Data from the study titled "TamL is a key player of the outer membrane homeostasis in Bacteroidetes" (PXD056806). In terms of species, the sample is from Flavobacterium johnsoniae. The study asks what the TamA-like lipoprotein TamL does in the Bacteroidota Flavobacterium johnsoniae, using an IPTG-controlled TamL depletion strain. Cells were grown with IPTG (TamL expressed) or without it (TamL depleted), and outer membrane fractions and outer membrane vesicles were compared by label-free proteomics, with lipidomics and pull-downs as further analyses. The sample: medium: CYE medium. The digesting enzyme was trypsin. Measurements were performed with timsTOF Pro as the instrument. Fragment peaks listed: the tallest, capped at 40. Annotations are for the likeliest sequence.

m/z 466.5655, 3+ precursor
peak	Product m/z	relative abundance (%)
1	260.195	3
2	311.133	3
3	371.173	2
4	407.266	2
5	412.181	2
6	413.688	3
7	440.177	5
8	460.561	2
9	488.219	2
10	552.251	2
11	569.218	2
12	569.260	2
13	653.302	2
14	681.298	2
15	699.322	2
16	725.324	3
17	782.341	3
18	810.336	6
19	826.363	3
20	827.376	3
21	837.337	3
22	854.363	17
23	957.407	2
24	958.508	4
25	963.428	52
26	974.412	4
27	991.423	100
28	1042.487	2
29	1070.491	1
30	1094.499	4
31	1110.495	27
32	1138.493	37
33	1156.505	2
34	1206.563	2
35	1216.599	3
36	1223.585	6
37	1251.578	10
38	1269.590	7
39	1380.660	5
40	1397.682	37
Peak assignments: 260.195 [y2] | 311.133 [b3] | 407.266 [y3] | 412.181 [a4] | 440.177 [b4] | 460.561 [precursor-H2O+++] | 552.251 [internal-EREH] | 569.218 [b5] | 725.324 [b6] | 826.363 [a7] | 837.337 [b7-NH3] | 854.363 [b7] | 958.508 [y7] | 963.428 [a8] | 974.412 [b8-NH3] | 991.423 [b8] | 1110.495 [a9] | 1138.493 [b9] | 1223.585 [a10] | 1251.578 [b10] | 1397.682 [precursor]
Interpretation: QAE[Dehydrated]EEREHFLK
ID confidence: 45%
Could also be: QAEE[Dehydrated]EREHFLK (30%)